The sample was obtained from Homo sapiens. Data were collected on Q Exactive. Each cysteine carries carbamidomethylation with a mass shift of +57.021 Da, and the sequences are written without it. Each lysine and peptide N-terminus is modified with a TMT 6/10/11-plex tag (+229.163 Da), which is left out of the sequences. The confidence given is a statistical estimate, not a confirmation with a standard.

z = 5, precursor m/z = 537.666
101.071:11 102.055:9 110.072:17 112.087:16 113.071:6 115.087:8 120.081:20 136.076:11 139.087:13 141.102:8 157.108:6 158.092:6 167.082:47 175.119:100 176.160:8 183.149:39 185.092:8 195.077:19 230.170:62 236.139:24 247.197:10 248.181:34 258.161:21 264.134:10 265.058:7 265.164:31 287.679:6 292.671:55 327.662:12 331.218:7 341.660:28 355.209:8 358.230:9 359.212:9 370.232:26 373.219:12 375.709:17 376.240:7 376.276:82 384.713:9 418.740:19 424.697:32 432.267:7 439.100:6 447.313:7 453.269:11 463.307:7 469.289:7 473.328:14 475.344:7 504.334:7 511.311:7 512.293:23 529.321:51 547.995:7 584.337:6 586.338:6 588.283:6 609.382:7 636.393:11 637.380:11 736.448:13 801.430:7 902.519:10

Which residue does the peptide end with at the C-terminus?
Arginine [R].

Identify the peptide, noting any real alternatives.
{"ERS[Phospho]PS[Phospho]PLRGNVVPS[Phospho]PLPTRR": "99%"}

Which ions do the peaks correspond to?
y1 = 175.119, cleaved tag = 230.170, b3-98^2 = 292.671, y4 = 529.321, b5-98^2 = 424.697, y4^2 = 265.164, b3^2 = 341.660, y6^2 = 370.232, y4-17 = 512.293, b2^2 = 258.161, imm(R-17) = 112.087, int PLRGNV = 637.380, y8-98^2 = 453.269, b1 = 359.212, imm(E) = 102.055, int PTR = 355.209, y3 = 432.267, y4-18 = 511.311, y2 = 331.218, y1-17 = 158.092, y1-18 = 157.108, b3-98 = 584.337

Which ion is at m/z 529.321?
m/z 529.321 corresponds to y4, i.e. the last 4 residues (PTRR), charge 1+.

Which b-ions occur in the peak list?
b1, b2 and b3.

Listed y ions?
y1, y2, y3, y4 and y6.